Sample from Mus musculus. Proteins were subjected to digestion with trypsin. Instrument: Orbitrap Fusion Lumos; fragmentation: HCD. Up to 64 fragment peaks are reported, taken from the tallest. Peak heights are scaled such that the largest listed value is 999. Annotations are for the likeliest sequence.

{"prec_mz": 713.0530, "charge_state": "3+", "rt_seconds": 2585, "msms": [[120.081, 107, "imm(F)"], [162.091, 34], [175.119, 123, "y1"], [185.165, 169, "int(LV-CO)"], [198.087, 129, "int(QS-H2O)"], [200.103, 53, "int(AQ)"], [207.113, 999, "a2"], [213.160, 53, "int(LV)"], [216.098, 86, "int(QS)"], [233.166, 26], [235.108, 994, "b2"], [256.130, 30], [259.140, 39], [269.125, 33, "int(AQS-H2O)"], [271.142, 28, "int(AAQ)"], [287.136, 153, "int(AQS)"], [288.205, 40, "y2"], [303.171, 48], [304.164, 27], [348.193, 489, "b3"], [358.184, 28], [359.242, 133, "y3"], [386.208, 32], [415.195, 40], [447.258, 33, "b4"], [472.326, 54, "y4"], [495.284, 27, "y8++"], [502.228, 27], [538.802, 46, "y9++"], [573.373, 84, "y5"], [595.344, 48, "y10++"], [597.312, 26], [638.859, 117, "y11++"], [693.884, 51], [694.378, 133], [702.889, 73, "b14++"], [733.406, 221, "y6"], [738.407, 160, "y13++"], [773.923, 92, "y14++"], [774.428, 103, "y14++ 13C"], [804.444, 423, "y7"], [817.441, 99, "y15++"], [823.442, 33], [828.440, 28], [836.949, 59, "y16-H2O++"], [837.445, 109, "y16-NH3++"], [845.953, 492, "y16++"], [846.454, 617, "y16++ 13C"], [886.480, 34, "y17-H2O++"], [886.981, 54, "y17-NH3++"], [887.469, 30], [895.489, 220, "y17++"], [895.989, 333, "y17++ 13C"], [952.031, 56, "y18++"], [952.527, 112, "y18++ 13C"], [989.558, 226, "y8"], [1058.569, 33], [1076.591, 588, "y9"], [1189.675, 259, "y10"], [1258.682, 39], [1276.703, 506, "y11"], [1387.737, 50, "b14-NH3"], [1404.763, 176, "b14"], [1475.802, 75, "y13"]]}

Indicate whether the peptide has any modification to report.
Yes. Modification list: carbamidomethylation on K13 and carbamidomethylation on C15.

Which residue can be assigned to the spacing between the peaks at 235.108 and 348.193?
The interval measures 113.085 and matches leucine or isoleucine (L/I), residue mass 113.084.

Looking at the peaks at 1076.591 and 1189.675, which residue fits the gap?
The gap equals 113.084 and corresponds to leucine or isoleucine (L/I), which has a residue mass of 113.084.

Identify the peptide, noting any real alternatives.
SFLVGSAAQSLSK[Carbamidomethyl]AC[Carbamidomethyl]TIAIR (probable, 90%)

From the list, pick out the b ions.
b2, b3, b4 and b14.

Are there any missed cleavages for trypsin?
No.